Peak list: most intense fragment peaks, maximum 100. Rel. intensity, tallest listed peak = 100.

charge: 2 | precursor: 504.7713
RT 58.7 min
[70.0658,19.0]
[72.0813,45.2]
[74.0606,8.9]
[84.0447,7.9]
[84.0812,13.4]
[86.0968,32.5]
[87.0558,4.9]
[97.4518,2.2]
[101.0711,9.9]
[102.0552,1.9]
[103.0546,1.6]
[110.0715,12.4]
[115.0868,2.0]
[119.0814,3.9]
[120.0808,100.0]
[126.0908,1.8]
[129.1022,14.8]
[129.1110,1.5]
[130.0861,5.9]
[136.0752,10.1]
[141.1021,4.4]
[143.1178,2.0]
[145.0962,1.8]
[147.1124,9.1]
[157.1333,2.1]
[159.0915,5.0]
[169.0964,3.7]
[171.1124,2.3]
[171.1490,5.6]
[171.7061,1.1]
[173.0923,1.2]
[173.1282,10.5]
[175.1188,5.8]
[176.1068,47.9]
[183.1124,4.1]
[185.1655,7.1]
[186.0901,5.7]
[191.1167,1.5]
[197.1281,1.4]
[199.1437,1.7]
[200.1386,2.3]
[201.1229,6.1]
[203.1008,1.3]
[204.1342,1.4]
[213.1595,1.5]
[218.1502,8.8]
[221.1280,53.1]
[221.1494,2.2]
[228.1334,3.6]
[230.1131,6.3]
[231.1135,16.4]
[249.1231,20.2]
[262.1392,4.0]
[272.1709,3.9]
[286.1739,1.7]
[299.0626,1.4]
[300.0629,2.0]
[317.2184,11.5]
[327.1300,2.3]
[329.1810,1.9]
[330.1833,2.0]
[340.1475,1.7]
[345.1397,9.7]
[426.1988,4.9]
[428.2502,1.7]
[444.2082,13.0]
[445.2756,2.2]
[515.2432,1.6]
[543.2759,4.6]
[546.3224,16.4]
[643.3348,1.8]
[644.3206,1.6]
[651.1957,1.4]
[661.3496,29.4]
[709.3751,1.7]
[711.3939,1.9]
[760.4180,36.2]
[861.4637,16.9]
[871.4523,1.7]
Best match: FTVDTQVAK - very high, 99%
Modifications: none
Monoisotopic mass: 1007.5288 Da
Bonds covered: 8 of 8
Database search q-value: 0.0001
Measured neutral mass: 1007.528 Da
Order not fixed by the main ion series: none
Annotation: 147.1124: y1+, 218.1502: y2+, 317.2184: y3+, 445.2756: y4+, 546.3224: y5+, 661.3496: y6+, 760.4180: y7+, 861.4637: y8+, 249.1231: b2+, 129.1022: y1-H2O+, 130.0861: y1-NH3+, 200.1386: y2-H2O+, 201.1229: y2-NH3+, 428.2502: y4-NH3+, 643.3348: y6-H2O+, 644.3206: y6-NH3+, 231.1135: b2-H2O+, 330.1833: b3-H2O+, 221.1280: a2+, 143.1178: internal VA-CO, 171.1124: internal VA, 228.1334: internal QV, 230.1131: internal TQ, 327.1300: internal DTQ-H2O, 329.1810: internal TQV, 345.1397: internal DTQ, 444.2082: internal VDTQ, 72.0813: imm. V, 74.0606: imm. T, 84.0447: imm. Q-NH3, 84.0812: imm. K-NH3, 101.0711: imm. Q, 120.0808: imm. F

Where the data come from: Digested with trypsin. The instrument used was Q Exactive Plus.